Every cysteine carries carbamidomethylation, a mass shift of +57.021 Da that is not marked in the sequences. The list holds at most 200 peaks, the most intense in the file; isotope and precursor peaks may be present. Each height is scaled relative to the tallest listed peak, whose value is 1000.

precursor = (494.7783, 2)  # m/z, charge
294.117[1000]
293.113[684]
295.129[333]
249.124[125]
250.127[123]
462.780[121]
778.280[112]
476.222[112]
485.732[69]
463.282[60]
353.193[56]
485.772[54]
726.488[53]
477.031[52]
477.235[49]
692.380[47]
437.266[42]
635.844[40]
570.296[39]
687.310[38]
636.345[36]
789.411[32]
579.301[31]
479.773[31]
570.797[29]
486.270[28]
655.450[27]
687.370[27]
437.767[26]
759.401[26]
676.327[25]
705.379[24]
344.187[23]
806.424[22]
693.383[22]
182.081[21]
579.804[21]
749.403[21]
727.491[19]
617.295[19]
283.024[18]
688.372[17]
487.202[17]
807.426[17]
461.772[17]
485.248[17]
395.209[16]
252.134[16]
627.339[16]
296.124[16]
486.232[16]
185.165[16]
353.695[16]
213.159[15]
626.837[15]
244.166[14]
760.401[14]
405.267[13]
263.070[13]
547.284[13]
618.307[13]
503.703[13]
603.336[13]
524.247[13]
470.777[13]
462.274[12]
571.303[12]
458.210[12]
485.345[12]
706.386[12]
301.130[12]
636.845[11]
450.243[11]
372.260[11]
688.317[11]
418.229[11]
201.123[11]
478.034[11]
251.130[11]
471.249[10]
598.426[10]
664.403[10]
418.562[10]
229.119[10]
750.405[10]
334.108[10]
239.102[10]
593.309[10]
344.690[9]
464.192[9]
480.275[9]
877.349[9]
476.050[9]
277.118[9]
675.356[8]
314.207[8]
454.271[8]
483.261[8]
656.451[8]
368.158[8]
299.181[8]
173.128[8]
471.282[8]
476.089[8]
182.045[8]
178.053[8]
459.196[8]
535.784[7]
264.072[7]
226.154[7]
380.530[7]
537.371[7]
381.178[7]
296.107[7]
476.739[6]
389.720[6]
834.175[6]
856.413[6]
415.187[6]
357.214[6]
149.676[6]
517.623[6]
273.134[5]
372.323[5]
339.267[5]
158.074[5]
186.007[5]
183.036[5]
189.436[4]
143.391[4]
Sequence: DM(ox)AGLLKPK
How sure: 0.90
Modified residues: oxidation on M2
Theoretical neutral mass: 987.5423 Da
Error: -0.3 ppm
Bonds covered: 7 of 8
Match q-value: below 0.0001
Taxon: Staphylococcus aureus
Order not fixed by the main ion series: P8-K9
Explained peaks:
m/z 226.154: y2-H2O
m/z 244.166: y2
m/z 263.070: b2
m/z 334.108: b3
m/z 372.260: y3
m/z 405.267: y8-CH4SO^2+
m/z 437.266: y8^2+
m/z 437.767: y8^2+ isotope
m/z 462.780: precursor-CH4SO^2+
m/z 463.282: precursor-CH4SO^2+ isotope
m/z 485.345: y4
m/z 485.772: precursor-H2O^2+
m/z 486.270: precursor-H2O^2+ isotope
m/z 598.426: y5
m/z 617.295: b6
m/z 655.450: y6
m/z 656.451: y6 isotope
m/z 726.488: y7
m/z 727.491: y7 isotope

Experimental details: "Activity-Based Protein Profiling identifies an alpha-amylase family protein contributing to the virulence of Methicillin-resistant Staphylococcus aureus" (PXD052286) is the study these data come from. This one is from Staphylococcus aureus. Sample conditions: strain: USA300 JE2; material: cells; medium: tryptic soy agar with 100 mM MgCl2; time: 24 h growth; extract: streptavidin enrichment of probe-labelled proteins. Digestion protease: trypsin. Instrument and fragmentation method: LTQ Orbitrap, CID.